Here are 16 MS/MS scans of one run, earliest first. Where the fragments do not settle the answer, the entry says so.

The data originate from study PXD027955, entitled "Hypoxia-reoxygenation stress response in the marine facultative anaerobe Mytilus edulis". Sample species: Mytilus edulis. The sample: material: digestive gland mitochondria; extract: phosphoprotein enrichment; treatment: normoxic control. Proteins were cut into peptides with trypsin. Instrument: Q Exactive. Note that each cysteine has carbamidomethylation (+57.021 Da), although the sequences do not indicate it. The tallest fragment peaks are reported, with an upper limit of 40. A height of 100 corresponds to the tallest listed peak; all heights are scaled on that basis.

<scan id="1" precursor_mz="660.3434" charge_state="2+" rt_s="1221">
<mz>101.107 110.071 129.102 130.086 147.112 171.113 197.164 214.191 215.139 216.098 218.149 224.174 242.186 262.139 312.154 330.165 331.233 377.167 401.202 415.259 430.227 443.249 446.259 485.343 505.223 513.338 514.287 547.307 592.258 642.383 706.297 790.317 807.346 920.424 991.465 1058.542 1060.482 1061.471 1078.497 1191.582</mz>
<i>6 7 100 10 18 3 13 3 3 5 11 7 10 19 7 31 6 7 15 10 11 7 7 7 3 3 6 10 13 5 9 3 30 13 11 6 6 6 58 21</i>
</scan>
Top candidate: KLSAITNSQDDK
Confidence in the match: secure
Formula: C54H94N16O22; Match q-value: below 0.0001
Fragment assignments: {"y1 +K": 147.11, "y2 +D": 262.14, "y3 +D": 377.17, "y4 +Q": 505.22, "y5 +S": 592.26, "y6 +N": 706.30, "y7 +T": 807.35, "y8 +I": 920.42, "y9 +A": 991.47, "y10 +S": 1078.50, "y11 +L": 1191.58, "b2 +KL": 242.19, "b5 +SAI": 513.34, "b10": 1058.54, "y1-H2O": 129.10, "y1-NH3": 130.09, "y7-NH3": 790.32, "y10-H2O": 1060.48, "y10-NH3": 1061.47, "b2-H2O": 224.17, "a1": 101.11, "a2": 214.19, "a5": 485.34, "internal IT": 215.14, "internal TN": 216.10}

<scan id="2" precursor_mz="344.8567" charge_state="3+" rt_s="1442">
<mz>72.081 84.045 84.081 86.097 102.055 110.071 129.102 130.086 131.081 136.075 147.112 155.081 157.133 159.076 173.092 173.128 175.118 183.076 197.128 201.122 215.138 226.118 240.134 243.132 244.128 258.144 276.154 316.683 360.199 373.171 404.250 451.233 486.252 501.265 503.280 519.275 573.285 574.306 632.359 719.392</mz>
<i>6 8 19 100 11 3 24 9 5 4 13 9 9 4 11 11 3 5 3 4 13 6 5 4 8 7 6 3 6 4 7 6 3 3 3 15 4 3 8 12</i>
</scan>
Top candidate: LEASLDKEK
Confidence in the match: secure
Formula: C44H77N11O17; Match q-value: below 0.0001
Fragment assignments: {"y1 +K": 147.11, "y2 +E": 276.15, "y3 +K": 404.25, "y4 +D": 519.28, "y5 +L": 632.36, "y5++": 316.68, "y6 +S": 719.39, "y6++": 360.20, "b2 +LE": 243.13, "y1-H2O": 129.10, "y1-NH3": 130.09, "y2-H2O": 258.14, "y4-H2O": 501.27, "y8-H2O++": 451.23, "a2": 215.14, "internal AS-CO": 131.08, "internal AS": 159.08, "internal SL-CO": 173.13, "internal SL": 201.12, "internal DK": 244.13, "internal DKE": 373.17, "internal LDKE": 486.25, "E-H2O immonium": 84.05, "K-NH3 immonium": 84.08, "L/I immonium": 86.10, "E immonium": 102.06}

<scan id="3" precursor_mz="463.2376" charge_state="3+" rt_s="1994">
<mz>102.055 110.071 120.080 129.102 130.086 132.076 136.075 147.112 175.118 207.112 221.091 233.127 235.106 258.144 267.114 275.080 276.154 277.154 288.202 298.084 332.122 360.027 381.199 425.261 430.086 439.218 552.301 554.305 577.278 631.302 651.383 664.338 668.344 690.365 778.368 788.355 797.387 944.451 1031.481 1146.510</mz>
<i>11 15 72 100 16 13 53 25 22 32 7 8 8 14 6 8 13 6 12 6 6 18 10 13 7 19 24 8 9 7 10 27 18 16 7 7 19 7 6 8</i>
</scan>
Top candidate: IKDSFENEHIR
Confidence in the match: secure
Formula: C60H94N18O20; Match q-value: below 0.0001
Fragment assignments: {"y1 +R": 175.12, "y2 +I": 288.20, "y3 +H": 425.26, "y4 +E": 554.31, "y5 +N": 668.34, "y6 +E": 797.39, "y7 +F": 944.45, "y8 +S": 1031.48, "y9 +D": 1146.51, "E immonium": 102.06, "H immonium": 110.07, "F immonium": 120.08}

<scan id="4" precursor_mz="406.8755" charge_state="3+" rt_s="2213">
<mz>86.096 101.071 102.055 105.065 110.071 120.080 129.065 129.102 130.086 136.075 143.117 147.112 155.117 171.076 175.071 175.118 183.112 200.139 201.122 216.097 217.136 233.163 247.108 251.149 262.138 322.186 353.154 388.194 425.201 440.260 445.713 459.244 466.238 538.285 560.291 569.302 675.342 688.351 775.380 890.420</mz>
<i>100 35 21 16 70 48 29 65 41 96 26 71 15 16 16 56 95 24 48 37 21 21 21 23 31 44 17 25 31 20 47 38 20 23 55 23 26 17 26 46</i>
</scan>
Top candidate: TNLSQHLYDK
Confidence in the match: secure
Formula: C53H83N15O18; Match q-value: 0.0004
Fragment assignments: {"y1 +K": 147.11, "y2 +D": 262.14, "y3 +Y": 425.20, "y4 +L": 538.29, "y5 +H": 675.34, "b2 +TN": 216.10, "y1-H2O": 129.10, "y1-NH3": 130.09, "internal SQH": 353.15, "internal LSQH": 466.24, "L/I immonium": 86.10, "Q immonium": 101.07, "H immonium": 110.07, "Y immonium": 136.08}

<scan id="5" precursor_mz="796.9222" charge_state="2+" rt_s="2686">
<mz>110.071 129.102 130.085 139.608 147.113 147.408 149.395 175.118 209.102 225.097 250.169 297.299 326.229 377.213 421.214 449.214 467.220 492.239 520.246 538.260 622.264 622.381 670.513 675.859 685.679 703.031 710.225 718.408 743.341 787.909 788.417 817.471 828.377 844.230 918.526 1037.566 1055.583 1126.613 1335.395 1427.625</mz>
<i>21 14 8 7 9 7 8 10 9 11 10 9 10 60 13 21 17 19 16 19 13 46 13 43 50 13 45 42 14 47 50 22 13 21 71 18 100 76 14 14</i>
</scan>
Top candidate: EISHAHTVLIDTTR
Confidence in the match: secure
Formula: C68H113N21O23; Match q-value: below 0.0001
Fragment assignments: {"y1 +R": 175.12, "y3 +TT": 377.21, "y4 +D": 492.24, "y6 +LI": 718.41, "y7 +V": 817.47, "y8 +T": 918.53, "y9 +H": 1055.58, "y10 +A": 1126.61, "y12++ +SH": 675.86, "b4": 467.22, "b5 +A": 538.26, "y9-H2O": 1037.57, "b4-H2O": 449.21, "b5-H2O": 520.25, "precursor-H2O++": 787.91, "precursor-NH3++": 788.42, "internal HA": 209.10, "internal SH": 225.10, "H immonium": 110.07}

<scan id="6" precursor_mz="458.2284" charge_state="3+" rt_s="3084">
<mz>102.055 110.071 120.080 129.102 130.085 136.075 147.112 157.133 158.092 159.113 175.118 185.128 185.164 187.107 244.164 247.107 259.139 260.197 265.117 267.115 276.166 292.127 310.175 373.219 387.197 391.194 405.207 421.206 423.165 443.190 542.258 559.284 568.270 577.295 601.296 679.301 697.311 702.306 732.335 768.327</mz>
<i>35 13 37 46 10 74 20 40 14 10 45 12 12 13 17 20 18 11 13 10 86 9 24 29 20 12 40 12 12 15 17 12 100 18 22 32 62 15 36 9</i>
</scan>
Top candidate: FKDVSVEYETR
Confidence in the match: secure
Formula: C61H93N15O21; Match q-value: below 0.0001
Fragment assignments: {"y1 +R": 175.12, "y3 +ET": 405.21, "y4 +Y": 568.27, "y5 +E": 697.31, "b2 +FK": 276.17, "b3 +D": 391.19, "b5 +VS": 577.30, "y1-NH3": 158.09, "y3-H2O": 387.20, "y5-H2O": 679.30, "b2-NH3": 259.14, "b5-H2O": 559.28, "internal VS-CO": 159.11, "internal VS": 187.11, "E immonium": 102.06, "F immonium": 120.08, "Y immonium": 136.08}

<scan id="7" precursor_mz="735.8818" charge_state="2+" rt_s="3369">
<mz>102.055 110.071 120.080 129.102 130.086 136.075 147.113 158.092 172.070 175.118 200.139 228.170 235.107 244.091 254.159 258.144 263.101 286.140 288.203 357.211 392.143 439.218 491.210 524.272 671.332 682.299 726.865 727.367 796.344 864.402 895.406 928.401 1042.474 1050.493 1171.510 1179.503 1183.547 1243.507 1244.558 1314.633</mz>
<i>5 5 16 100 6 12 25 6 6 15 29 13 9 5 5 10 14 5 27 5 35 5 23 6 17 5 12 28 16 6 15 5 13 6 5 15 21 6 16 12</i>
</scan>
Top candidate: RPEINEESVELR
Confidence in the match: probable
Formula: C61H103N19O23; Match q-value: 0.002
Fragment assignments: {"y1 +R": 175.12, "y2 +L": 288.20, "y11": 1314.63, "b2 +RP": 254.16, "b10": 1183.55, "y1-NH3": 158.09, "precursor-H2O++": 726.87, "precursor-NH3++": 727.37, "E immonium": 102.06}

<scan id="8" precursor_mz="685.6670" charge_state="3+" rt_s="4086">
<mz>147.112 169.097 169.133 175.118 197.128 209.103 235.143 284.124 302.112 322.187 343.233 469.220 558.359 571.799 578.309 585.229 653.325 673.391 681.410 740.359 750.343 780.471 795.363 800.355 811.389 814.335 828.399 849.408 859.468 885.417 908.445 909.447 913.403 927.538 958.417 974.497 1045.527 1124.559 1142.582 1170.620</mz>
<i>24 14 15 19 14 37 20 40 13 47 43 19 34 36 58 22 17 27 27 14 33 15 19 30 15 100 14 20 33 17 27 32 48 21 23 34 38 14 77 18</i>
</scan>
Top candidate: AHLM(ox)SEEVPADWDSKPVK
Confidence in the match: secure
Formula: C90H139N23O30S; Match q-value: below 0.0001
Fragment assignments: {"y1 +K": 147.11, "y3 +PV": 343.23, "y5 +SK": 558.36, "y6 +D": 673.39, "y7 +W": 859.47, "y8 +D": 974.50, "y9 +A": 1045.53, "y10 +P": 1142.58, "y10++": 571.80, "b2 +AH": 209.10, "b3 +L": 322.19, "b4 +M(ox)": 469.22, "b7 +SEE": 814.34, "b8 +V": 913.40, "y10-H2O": 1124.56, "b7-CH4SO": 750.34, "b8-CH4SO": 849.41, "a8": 885.42, "internal PA": 169.10, "internal VP-CO": 169.13, "internal VP": 197.13, "internal PAD": 284.12, "internal DW": 302.11, "internal PADWD": 585.23}

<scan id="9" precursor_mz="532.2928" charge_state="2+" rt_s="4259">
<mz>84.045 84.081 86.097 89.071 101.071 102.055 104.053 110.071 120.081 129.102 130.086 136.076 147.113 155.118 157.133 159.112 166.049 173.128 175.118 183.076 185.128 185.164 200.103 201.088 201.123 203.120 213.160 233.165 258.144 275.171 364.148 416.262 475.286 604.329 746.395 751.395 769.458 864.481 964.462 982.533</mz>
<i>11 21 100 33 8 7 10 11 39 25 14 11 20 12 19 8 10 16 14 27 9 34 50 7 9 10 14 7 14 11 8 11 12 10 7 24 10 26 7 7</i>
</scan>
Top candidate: AQLFESLQK
Confidence in the match: secure
Formula: C48H78N12O15; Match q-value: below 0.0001
Fragment assignments: {"y1 +K": 147.11, "y2 +Q": 275.17, "y4 +SL": 475.29, "y5 +E": 604.33, "y6 +F": 751.40, "y7 +L": 864.48, "b2 +AQ": 200.10, "y1-H2O": 129.10, "y1-NH3": 130.09, "y2-NH3": 258.14, "b2-NH3": 183.08, "internal SL-CO": 173.13, "internal SL": 201.12, "internal FES": 364.15, "E-H2O immonium": 84.05, "K-NH3 immonium": 84.08, "L/I immonium": 86.10, "Q immonium": 101.07, "E immonium": 102.06, "F immonium": 120.08}

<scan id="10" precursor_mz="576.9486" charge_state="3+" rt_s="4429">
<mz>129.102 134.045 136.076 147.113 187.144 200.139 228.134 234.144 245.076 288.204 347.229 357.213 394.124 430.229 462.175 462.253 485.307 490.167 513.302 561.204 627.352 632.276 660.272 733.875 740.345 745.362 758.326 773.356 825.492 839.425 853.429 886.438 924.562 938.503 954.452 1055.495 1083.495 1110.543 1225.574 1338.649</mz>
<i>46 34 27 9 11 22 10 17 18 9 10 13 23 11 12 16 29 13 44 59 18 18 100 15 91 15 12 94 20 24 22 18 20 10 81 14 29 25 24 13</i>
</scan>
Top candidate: KLDGVPVIREEDDED
Confidence in the match: probable
Formula: C72H117N19O30; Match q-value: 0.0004
Fragment assignments: {"y1 +D": 134.05, "b3 +KLD": 357.21, "b5 +GV": 513.30, "b13++": 733.88, "y2-H2O": 245.08, "a5": 485.31}

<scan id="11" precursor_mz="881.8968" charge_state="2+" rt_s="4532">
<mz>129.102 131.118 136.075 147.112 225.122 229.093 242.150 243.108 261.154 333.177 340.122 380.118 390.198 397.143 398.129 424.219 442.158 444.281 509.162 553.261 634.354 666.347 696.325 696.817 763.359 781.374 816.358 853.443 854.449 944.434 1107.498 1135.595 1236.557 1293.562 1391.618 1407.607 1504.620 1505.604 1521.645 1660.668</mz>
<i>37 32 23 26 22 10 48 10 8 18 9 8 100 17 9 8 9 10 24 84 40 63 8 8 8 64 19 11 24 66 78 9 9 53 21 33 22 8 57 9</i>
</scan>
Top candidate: IQNNGEYYDLYGGEK
Confidence in the match: secure
Formula: C78H111N19O28; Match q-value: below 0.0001
Fragment assignments: {"y1 +K": 147.11, "y3 +GE": 333.18, "y4 +G": 390.20, "y5 +Y": 553.26, "y6 +L": 666.35, "y7 +D": 781.37, "y8 +Y": 944.43, "y9 +Y": 1107.50, "y11 +GE": 1293.56, "y12 +N": 1407.61, "y13 +N": 1521.65, "b2 +IQ": 242.15, "y1-H2O": 129.10, "y7-H2O": 763.36, "y13-NH3": 1504.62, "y14-H2O++": 816.36, "b2-NH3": 225.12, "internal NN": 229.09, "internal QN": 243.11, "internal YYD": 442.16, "Y immonium": 136.08}

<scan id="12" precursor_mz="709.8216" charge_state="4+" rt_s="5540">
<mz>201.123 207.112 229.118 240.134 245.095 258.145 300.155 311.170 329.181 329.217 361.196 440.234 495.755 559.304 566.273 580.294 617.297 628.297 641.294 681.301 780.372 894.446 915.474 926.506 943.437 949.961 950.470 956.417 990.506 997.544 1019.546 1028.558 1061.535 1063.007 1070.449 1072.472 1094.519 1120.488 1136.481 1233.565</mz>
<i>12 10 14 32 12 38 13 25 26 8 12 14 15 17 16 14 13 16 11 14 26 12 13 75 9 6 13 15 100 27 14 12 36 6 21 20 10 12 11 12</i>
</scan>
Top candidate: GYSPPM(ox)PAM(ox)IFGQGHIETFDGMHQR
Confidence in the match: uncertain
Fragment assignments: {"y3 +HQR": 440.23, "y5 +GM": 628.30, "y9": 1120.49, "y10 +I": 1233.57, "y10++": 617.30, "y19++": 1094.52}

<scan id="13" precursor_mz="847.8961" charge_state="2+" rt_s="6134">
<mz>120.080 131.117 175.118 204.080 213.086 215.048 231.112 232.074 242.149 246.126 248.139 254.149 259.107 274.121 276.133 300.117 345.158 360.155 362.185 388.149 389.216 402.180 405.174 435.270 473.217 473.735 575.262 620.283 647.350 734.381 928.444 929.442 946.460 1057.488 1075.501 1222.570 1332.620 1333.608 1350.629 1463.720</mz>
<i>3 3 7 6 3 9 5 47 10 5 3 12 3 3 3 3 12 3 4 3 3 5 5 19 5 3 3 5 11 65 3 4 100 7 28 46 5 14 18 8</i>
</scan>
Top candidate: ACIQFEPDSPDFIR
Confidence in the match: secure
Formula: C75H111N19O24S; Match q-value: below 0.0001
Fragment assignments: {"y1 +R": 175.12, "y3 +FI": 435.27, "y5 +PD": 647.35, "y6 +S": 734.38, "y8 +PD": 946.46, "y8++": 473.74, "y9 +E": 1075.50, "y10 +F": 1222.57, "y11 +Q": 1350.63, "y12 +I": 1463.72, "b2 +AC": 232.07, "b3 +I": 345.16, "b4 +Q": 473.22, "b5 +F": 620.28, "y8-H2O": 928.44, "y8-NH3": 929.44, "y9-H2O": 1057.49, "y11-H2O": 1332.62, "y11-NH3": 1333.61, "a2": 204.08, "internal PD": 213.09, "internal IQ": 242.15, "internal CI-CO": 246.13, "internal QF-CO": 248.14, "internal CI": 274.12, "internal QF": 276.13, "internal PDS": 300.12, "internal PDF": 360.16, "internal IQF": 389.22, "internal CIQ": 402.18, "internal QFE": 405.17, "F immonium": 120.08}

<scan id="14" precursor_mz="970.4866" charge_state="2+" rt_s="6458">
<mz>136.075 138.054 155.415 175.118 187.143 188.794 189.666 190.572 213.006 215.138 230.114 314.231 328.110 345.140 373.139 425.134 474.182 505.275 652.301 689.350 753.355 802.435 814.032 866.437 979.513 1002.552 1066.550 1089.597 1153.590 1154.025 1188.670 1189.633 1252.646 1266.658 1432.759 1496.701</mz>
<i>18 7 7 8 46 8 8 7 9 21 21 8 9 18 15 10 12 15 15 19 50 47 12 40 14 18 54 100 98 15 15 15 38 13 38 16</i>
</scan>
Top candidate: TITQDEVSSLLTM(ox)TQTR
Confidence in the match: secure
Formula: C79H138N22O32S; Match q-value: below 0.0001
Fragment assignments: {"y1 +R": 175.12, "y4 +TQT": 505.28, "y5 +M(ox)": 652.30, "y6 +T": 753.36, "y7 +L": 866.44, "y8 +L": 979.51, "y9 +S": 1066.55, "y10 +S": 1153.59, "y11 +V": 1252.65, "y13 +DE": 1496.70, "b2 +TI": 215.14, "y6-CH4SO": 689.35, "y7-CH4SO": 802.44, "y9-CH4SO": 1002.55, "a2": 187.14, "internal TQ": 230.11, "internal TQD": 345.14, "internal TQDE": 474.18}

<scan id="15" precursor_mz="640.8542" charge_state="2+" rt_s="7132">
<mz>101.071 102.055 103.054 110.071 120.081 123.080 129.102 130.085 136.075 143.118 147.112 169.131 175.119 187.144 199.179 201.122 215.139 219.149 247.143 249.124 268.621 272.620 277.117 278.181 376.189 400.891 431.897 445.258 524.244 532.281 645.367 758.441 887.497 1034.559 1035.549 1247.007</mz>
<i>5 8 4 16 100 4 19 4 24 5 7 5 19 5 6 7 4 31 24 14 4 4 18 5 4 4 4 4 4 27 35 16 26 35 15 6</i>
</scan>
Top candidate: FVFEILSGNVR
Confidence in the match: secure
Formula: C60H93N15O16; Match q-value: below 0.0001
Fragment assignments: {"y1 +R": 175.12, "y4 +GNV": 445.26, "y5 +S": 532.28, "y6 +L": 645.37, "y7 +I": 758.44, "y8 +E": 887.50, "y9 +F": 1034.56, "b2 +FV": 247.14, "a2": 219.15, "internal LS": 201.12, "internal FE-CO": 249.12, "internal FE": 277.12, "E immonium": 102.06, "F immonium": 120.08}

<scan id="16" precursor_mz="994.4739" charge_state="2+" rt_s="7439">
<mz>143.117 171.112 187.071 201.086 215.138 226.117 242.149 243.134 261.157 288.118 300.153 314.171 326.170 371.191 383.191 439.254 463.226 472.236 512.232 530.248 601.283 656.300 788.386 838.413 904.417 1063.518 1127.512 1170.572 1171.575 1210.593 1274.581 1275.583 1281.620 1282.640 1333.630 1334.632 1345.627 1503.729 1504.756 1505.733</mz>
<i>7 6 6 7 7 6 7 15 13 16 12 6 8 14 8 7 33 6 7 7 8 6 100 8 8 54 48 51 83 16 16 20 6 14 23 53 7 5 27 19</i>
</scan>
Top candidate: LETGELAFPQFM(ox)EAFNK
Confidence in the match: probable
Formula: C91H134N20O28S; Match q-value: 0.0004
Fragment assignments: {"y2 +NK": 261.16, "y9": 1127.51, "y10 +F": 1274.58, "y11 +A": 1345.63, "b2 +LE": 243.13, "b5 +TGE": 530.25, "y7-CH4SO": 838.41, "y9-CH4SO": 1063.52, "y10-CH4SO": 1210.59, "y11-CH4SO": 1281.62, "b3-H2O": 326.17, "b4-H2O": 383.19, "b5-H2O": 512.23, "a2": 215.14, "y10 isotope": 1275.58}
Likely also present: GIAELGIYPAVDPLDSNSR (2+), giving b2 171.11, b3 242.15, b4 371.19, y4 463.23, y7 788.39, y11 1170.57, y12 1333.63